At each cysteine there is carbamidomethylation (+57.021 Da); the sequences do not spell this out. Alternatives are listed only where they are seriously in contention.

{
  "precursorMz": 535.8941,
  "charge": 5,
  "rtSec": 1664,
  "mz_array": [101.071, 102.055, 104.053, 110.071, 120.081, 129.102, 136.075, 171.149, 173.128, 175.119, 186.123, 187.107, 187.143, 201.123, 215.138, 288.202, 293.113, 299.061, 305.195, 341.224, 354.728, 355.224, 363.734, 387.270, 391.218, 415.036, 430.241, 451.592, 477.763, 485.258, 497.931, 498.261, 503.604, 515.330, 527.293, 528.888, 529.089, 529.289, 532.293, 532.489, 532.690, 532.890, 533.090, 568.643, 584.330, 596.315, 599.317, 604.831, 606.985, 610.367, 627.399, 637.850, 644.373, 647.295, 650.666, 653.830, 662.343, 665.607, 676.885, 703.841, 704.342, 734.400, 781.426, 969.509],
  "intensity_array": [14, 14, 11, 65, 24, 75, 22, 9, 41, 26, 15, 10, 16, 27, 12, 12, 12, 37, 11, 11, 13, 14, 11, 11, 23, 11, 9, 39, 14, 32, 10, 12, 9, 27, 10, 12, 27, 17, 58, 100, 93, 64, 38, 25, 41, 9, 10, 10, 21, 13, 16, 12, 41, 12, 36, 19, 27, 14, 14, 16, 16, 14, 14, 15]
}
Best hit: QIRTKVMDVHDGKVVSTHEQVLR
Confidence: 99%
Runners-up: none in contention
Modified residues: none
Molecular formula: C114H195N37O35S
Bond coverage: 14 of 22
Protein match: Keratin, type I cytoskeletal 14 (KRT14, P02533)
Species: Homo sapiens
Precursor neutral mass: 2674.434 Da
Residues the ladder does not order: Q1-K5, V9-H10, G12-K13, S16-T17
What each peak is:
101.071  a1
102.055  immonium E
104.053  immonium M
110.071  immonium H
175.119  y1
186.123  internal GK
187.107  internal VS
288.202  y2
305.195  b5-H2O++
354.728  b6-H2O++
355.224  b6-NH3++
363.734  b6++
387.270  y3
391.218  y6++
451.592  y12+++
477.763  b8-H2O++
485.258  y8++
503.604  b13+++
515.330  y4
527.293  b9-H2O++
532.293  prec-H2O^5
532.489  prec-NH3^5
532.690  prec-NH3^5 M+1
532.890  prec-NH3^5 M+2
533.090  prec-NH3^5 M+3
568.643  y15+++
584.330  y10++
596.315  b10-NH3++
604.831  b10++
606.985  y16+++
610.367  b5-NH3
627.399  b5
644.373  y5
650.666  y17+++
653.830  b11-NH3++
662.343  b11++
676.885  y12++
734.400  y13++
781.426  y6
969.509  y8

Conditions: Sample source (organism): Homo sapiens. Digestion protease: trypsin. For these spectra the fragmentation method was HCD.